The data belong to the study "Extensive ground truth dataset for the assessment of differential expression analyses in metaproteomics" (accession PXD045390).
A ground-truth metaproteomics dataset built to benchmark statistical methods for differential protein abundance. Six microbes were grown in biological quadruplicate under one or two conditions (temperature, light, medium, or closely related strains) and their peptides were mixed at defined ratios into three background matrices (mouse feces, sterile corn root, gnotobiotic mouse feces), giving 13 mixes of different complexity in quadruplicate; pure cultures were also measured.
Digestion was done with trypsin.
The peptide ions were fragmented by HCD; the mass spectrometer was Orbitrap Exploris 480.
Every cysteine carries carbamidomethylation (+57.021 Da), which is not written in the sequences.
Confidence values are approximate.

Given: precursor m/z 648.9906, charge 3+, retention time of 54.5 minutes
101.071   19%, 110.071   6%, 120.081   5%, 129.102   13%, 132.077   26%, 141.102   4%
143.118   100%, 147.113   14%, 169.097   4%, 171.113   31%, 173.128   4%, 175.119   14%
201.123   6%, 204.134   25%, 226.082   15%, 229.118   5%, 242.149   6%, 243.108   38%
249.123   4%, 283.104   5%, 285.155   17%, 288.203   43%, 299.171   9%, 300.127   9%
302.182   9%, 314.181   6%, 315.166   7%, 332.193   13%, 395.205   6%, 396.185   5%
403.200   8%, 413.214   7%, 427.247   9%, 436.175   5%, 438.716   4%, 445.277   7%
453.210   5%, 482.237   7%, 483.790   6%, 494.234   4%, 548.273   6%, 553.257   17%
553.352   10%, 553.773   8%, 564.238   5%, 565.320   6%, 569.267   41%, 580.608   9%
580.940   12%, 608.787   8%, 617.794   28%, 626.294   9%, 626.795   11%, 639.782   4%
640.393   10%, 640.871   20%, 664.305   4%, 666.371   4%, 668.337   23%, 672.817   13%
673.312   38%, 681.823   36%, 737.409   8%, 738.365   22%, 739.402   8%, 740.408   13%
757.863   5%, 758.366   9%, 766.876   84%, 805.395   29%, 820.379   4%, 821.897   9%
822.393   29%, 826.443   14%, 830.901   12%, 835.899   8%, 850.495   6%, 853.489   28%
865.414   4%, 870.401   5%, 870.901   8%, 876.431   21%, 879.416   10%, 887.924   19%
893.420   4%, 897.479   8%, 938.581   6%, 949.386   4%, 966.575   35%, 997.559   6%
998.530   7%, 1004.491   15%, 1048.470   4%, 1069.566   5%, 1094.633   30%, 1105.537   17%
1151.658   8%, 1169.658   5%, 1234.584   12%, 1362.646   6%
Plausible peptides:
1. GINQGLQETQAHVSSGYR (firm, 99%)
Elemental formula: C81H129N27O29
Cleavages seen: 15 of 17
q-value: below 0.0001
Measured neutral mass: 1943.950 Da
Order not shown by the fragments: G1-I2, G16-Y17
Peak assignments: 175.119 is y1 +R, 395.205 is y3 +GY, 482.237 is y4 +S, 569.267 is y5 +S, 668.337 is y6 +V, 805.395 is y7 +H, 403.200 is y7++, 876.431 is y8 +A, 438.716 is y8++, 1004.491 is y9 +Q, 1105.537 is y10 +T, 1234.584 is y11 +E, 617.794 is y11++, 1362.646 is y12 +Q, 681.823 is y12++, 738.365 is y13++ +L, 766.876 is y14++ +G, 830.901 is y15++ +Q, 887.924 is y16++ +N, 171.113 is b2 +GI, 285.155 is b3 +N, 413.214 is b4 +Q, 494.234 is y9-NH3++, 608.787 is y11-H2O++, 672.817 is y12-H2O++, 673.312 is y12-NH3++, 758.366 is y14-NH3++, 821.897 is y15-H2O++, 822.393 is y15-NH3++, 879.416 is y16-NH3++, 396.185 is b4-NH3, 453.210 is b5-NH3, 143.118 is a2, 242.149 is int LQ, 243.108 is int NQ, 299.171 is int QGL, 300.127 is int NQG, 101.071 is immonium Q, 110.071 is immonium H
Likely also present: RPGVSTAALLQGK (2+), giving 147.113 is y1, 204.134 is y2, 332.193 is y3, 445.277 is y4, 740.408 is b8, 853.489 is b9, 966.575 is b10, 1094.633 is b11, 1151.658 is b12